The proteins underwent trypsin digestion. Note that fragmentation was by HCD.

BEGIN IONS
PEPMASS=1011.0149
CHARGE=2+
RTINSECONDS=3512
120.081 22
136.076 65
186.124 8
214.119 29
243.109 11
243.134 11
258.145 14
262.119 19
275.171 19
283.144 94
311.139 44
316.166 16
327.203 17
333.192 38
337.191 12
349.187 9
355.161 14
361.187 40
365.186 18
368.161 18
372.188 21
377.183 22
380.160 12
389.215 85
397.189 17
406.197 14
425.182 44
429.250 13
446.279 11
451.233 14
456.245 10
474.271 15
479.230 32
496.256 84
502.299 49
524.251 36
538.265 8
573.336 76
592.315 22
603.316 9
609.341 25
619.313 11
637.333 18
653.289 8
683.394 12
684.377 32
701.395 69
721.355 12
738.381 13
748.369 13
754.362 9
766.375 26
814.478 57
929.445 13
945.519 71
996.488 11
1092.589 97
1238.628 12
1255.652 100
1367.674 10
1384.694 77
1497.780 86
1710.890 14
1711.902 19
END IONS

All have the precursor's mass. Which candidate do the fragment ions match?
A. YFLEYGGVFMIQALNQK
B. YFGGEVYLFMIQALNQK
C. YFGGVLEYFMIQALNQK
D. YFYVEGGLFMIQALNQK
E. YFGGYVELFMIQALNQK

C, sequence YFGGVLEYFMIQALNQK.

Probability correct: 0.99
Peak identities: {"1255.652": "y10+", "1092.589": "y9+", "283.144": "a2+", "1497.780": "y12+", "389.215": "y3+", "496.256": "a5+", "1384.694": "y11+", "573.336": "y5+", "945.519": "y8+", "701.395": "y6+", "136.076": "imm. Y", "814.478": "y7+", "502.299": "y4+", "311.139": "b2+", "425.182": "b4+", "361.187": "internal FGGV", "524.251": "b5+", "214.119": "internal GGV", "766.375": "b7+", "609.341": "a6+", "120.081": "imm. F", "372.188": "y3-NH3+", "1711.902": "y15+ iso1", "275.171": "y2+", "262.119": "internal FGG", "637.333": "b6+", "368.161": "b3+", "397.189": "a4+", "327.203": "internal GGVL", "258.145": "y2-NH3+", "1710.890": "y15+", "406.197": "internal LEY", "738.381": "a7+", "929.445": "b8+", "748.369": "b7-H2O+", "1238.628": "y10-NH3+", "243.134": "internal LE", "243.109": "internal NQ", "1367.674": "y11-NH3+"}